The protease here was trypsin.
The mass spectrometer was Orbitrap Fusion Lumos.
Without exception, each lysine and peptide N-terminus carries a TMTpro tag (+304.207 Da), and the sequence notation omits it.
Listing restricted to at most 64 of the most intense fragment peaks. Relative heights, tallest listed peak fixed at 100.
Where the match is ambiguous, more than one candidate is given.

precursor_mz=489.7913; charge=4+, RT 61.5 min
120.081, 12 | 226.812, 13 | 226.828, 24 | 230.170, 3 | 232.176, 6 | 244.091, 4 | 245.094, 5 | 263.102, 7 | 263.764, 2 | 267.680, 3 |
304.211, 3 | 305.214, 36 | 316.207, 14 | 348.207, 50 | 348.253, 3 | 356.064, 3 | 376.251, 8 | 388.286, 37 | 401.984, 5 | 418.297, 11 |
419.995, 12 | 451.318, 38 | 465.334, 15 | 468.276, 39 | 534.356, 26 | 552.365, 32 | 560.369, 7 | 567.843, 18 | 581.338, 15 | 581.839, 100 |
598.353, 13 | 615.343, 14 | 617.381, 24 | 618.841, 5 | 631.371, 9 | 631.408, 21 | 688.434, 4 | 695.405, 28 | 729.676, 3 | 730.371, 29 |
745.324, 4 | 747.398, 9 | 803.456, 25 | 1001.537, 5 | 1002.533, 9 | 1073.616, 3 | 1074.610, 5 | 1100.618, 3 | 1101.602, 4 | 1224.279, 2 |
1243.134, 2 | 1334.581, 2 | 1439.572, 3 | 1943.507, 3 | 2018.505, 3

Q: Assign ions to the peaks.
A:
mz,ion
120.08,F immonium
245.09,int(PM(+15.99))
263.10,int(FD)
305.21,whole tag
316.21,y_3-CH4SO 2+
348.21,y_3 2+
451.32,y_1
468.28,b_1
534.36,y_2-CH4SO
581.84,b_4 2+
598.35,y_2
615.34,b_2
631.37,b_5 2+
631.41,y_3-CH4SO
695.41,y_3
730.37,b_3

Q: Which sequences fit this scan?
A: YFDKVPM(+15.99)K (0.99)

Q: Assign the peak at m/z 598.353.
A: The identity of the m/z 598.353 peak is y_2: the last 2 residues (MK), charge 1+.